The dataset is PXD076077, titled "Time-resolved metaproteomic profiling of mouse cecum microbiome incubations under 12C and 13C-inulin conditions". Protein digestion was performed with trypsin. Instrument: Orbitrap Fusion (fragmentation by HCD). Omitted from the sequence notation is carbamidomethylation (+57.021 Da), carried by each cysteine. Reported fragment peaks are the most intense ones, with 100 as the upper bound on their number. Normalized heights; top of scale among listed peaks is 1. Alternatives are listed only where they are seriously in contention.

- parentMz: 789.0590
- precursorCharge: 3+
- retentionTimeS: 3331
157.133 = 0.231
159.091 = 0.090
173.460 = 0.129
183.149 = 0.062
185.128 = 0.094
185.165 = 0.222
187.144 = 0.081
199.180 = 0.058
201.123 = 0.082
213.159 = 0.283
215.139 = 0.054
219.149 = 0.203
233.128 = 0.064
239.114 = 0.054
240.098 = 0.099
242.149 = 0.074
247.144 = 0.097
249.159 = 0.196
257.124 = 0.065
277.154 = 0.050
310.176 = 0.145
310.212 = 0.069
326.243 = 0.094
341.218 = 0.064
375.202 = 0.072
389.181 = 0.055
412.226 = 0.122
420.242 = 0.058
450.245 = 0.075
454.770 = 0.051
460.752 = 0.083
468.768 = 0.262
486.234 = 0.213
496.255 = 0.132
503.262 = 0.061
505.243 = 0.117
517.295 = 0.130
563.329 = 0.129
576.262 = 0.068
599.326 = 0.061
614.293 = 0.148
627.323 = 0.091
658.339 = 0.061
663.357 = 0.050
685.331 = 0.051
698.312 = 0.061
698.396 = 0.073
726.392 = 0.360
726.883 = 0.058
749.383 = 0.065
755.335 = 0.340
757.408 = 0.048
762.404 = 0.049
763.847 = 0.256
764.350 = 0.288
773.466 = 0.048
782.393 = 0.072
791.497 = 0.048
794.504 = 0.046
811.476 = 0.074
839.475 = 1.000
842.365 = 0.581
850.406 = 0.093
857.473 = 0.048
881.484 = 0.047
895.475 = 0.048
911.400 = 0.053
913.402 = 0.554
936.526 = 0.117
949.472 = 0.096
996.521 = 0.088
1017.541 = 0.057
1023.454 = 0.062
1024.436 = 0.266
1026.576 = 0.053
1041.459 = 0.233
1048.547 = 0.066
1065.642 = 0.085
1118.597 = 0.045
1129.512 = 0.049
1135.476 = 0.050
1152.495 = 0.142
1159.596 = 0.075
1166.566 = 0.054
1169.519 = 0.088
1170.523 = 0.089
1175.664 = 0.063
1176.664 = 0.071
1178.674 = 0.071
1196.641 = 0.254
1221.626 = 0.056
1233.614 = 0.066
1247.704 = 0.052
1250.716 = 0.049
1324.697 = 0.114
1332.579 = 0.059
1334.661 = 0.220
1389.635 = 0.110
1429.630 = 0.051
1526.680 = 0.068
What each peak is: 310.18 y2 +YK | 496.26 y3 +W | 698.31 y5 +SD | 755.34 y6 +G | 842.37 y7 +S | 913.40 y8 +A | 1041.46 y9 +Q | 1169.52 y10 +Q | 1332.58 y11 +Y | 1429.63 y12 +P | 1526.68 y13 +P | 763.85 y13++ | 277.15 b2 +LY | 627.32 b6 | 726.39 b7 +V | 839.48 b8 +L | 420.24 b8++ | 936.53 b9 +P | 468.77 b9++ | 517.30 b10++ +P | 1196.64 b11 +Y | 1324.70 b12 +Q | 726.88 b13++ +Q | 762.40 b14++ +A | 1023.45 y9-H2O | 1024.44 y9-NH3 | 1152.50 y10-NH3 | 576.26 y10-H2O++ | 249.16 a2 | 599.33 a6 | 698.40 a7 | 811.48 a8 | 185.17 VL-CO internal | 213.16 VL internal | 257.12 QQ internal | 310.21 VLP internal | 389.18 PYQ internal | 486.23 PPYQ internal | 614.29 PPYQQ internal | 685.33 PPYQQA internal | 159.09 imm. W | 764.35 y13++ isotope | 1170.52 y10 isotope
Likeliest peptide: LYGGVHVLPPYQQASGSDWYK (confident, 99%)
Molecular formula: C111H157N27O31; Matched intensity: 63%; Observed mass: 2364.155 Da; Order not shown by the fragments: L1-Y2, G3-H6, S17-D18, Y20-K21